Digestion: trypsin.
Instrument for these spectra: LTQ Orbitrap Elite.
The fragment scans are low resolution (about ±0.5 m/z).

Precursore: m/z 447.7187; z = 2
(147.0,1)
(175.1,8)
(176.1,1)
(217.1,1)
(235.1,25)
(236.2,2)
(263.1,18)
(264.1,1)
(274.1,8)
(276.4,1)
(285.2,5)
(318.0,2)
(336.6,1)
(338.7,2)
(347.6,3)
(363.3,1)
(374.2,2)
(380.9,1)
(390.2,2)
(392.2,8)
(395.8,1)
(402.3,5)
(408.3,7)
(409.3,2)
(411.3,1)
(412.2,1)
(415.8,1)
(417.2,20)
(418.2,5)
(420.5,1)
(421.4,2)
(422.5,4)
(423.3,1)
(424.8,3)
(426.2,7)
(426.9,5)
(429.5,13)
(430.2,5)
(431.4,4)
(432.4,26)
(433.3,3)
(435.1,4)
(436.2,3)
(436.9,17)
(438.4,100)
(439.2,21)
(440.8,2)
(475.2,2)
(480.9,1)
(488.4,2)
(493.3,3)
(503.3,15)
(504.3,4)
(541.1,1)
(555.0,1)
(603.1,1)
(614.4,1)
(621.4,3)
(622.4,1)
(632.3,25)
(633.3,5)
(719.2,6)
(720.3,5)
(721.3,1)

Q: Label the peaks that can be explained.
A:
ion	m/z
y1	175.1
y2	274.1
y3	402.3
y4	503.3
y5	632.3
y6 2+	390.2
b2	263.1
b3	392.2
b4	493.3
b5	621.4
b6	720.3
a2	235.1
precursor-H2O 2+	438.4
y4 M+1	504.3
b5 M+1	622.4
y5 M+1	633.3
b6 M+1	721.3

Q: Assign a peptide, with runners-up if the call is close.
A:
#1 DFETQVR, 0.99

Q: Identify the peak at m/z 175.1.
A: Assignment for m/z 175.1: y1, i.e. the last residue (R), charge 1+.

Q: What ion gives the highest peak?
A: The peak at m/z 438.4 belongs to precursor-H2O 2+, i.e. the whole peptide after loss of water.